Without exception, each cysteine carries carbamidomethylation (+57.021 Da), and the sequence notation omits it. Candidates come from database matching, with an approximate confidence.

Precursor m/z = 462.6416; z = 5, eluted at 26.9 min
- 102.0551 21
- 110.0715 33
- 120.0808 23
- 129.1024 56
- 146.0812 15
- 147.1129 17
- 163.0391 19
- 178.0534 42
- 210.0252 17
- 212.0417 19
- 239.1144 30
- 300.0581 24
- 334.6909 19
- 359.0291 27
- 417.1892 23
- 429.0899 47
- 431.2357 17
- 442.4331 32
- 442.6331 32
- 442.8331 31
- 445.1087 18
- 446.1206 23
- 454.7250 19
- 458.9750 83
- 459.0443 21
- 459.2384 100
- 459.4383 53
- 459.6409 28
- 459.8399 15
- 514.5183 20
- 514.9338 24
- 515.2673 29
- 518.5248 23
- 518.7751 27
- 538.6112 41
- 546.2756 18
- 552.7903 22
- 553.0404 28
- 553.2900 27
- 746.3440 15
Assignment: THKSEIAHRFKDLGEEHFK
Posterior probability: 0.90
PTMs: none | Theoretical neutral mass: 2308.1713 Da | Error: +0.2 ppm | Intensity explained: 52% | Bonds covered: 7 of 18 | Source protein: Albumin (ALB, P02769) | Protein positions: 26-44 | Taxon: Bos taurus | Neutral mass: 2308.172 Da | Residues the ladder does not order: K3-I6, H8-L13, G14-E16, H17-F18
Annotation:
ion	m/z
immonium E	102.06
immonium H	110.07
immonium F	120.08
y1-H2O	129.10
y1	147.11
b2	239.11
y3	431.24
y18^5	442.43
y18^5 isotope	442.63
y18^5 2nd isotope	442.83
p-H2O^5	459.04
p-NH3^5	459.24
p-NH3^5 isotope	459.44
p-NH3^5 2nd isotope	459.64
p-NH3^5 3rd isotope	459.84
y12+++	514.93
y12+++ isotope	515.27
y13+++	538.61
y6	746.34

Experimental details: The specimen is from Homo sapiens. Conditions of this sample: genotype: CPE knockout. Digestion protocol: none (no protease). The mass spectrometer was Orbitrap Exploris 480.